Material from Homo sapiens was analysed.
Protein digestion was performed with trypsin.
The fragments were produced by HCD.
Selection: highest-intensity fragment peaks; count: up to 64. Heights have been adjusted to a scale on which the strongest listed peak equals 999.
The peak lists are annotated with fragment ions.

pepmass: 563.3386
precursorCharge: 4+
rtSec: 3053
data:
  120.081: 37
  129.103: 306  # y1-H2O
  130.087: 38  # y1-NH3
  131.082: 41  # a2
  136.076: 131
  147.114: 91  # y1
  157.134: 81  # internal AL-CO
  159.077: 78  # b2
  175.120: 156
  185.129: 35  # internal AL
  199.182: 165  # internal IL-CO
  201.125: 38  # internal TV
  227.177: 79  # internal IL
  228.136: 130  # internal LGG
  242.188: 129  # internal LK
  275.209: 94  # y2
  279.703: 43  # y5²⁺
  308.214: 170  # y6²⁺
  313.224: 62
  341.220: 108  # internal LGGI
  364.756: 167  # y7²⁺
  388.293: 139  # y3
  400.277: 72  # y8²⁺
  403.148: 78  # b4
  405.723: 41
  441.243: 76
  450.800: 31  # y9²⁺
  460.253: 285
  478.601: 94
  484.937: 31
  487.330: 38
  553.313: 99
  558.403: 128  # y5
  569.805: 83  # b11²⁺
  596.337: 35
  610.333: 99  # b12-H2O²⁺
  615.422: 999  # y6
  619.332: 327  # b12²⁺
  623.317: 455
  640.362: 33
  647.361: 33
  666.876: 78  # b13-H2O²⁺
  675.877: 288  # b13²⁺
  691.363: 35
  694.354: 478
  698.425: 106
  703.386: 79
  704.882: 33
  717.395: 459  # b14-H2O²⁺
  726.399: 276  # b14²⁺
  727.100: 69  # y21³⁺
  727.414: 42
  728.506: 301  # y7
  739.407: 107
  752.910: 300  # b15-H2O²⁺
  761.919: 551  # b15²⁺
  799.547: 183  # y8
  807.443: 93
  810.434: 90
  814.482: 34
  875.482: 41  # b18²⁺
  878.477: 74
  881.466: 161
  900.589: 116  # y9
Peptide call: ASEDLKKHGATVLTALGGILKK (99%)
Modifications: none | Calculated mass: 2249.3107 Da | Error: +6.5 ppm | Matched intensity: 69% | From protein: Myoglobin (MB, P02144) | Neutral mass: 2249.325 Da | Residues whose order the peaks leave open: E3-D4, L5-T11